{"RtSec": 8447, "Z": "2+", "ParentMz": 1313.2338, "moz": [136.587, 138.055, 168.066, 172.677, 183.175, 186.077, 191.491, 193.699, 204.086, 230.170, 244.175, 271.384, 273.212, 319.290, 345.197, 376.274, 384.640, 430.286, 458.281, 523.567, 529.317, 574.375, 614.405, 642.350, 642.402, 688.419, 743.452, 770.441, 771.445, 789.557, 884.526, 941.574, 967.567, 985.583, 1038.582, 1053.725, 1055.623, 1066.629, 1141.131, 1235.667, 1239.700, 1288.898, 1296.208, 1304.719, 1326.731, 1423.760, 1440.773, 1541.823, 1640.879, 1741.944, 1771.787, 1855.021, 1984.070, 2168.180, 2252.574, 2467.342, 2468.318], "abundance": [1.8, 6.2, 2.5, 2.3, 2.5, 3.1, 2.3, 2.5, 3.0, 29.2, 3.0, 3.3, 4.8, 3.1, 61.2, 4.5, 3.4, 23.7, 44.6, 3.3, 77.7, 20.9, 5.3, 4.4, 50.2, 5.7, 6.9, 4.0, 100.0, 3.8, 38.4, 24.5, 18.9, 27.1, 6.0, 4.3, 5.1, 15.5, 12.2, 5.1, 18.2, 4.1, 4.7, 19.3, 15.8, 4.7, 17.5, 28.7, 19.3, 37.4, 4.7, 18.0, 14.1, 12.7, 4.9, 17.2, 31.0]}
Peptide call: [TMT6plex]-DIALEITVTNSPSNPRNPTK[TMT6plex] [99%]
PTMs: a TMT 6/10/11-plex tag on the N-terminus and a TMT 6/10/11-plex tag on K20 | Elemental formula: C108[13C]8H195N29[15N]2O37 | Theoretical neutral mass: 2624.4539 Da | Error: -0.3 ppm | Matched intensity: 85% | Source protein: Integrin alpha-6 (ITGA6, P23229) | Precursor neutral mass: 2624.453 Da
Matched peaks: 230.170 tag ion, 345.197 b1, 376.274 y1, 430.286 a2, 458.281 b2, 529.317 b3, 574.375 y3, 614.405 a4, 642.402 b4, 688.419 y4, 743.452 a5, 771.445 b5, 884.526 b6, 941.574 y6, 967.567 b7-H2O, 985.583 b7, 1038.582 y7-NH3, 1055.623 y7, 1066.629 b8-H2O, 1141.131 y19 2+, 1239.700 y9, 1304.719 precursor-NH3 2+, 1326.731 y10, 1423.760 y11-NH3, 1440.773 y11, 1541.823 y12, 1640.879 y13, 1741.944 y14, 1855.021 y15, 1984.070 y16, 2168.180 y18

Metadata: The sample under study is from Homo sapiens. Cleaved with trypsin. Instrument: Q Exactive, HCD.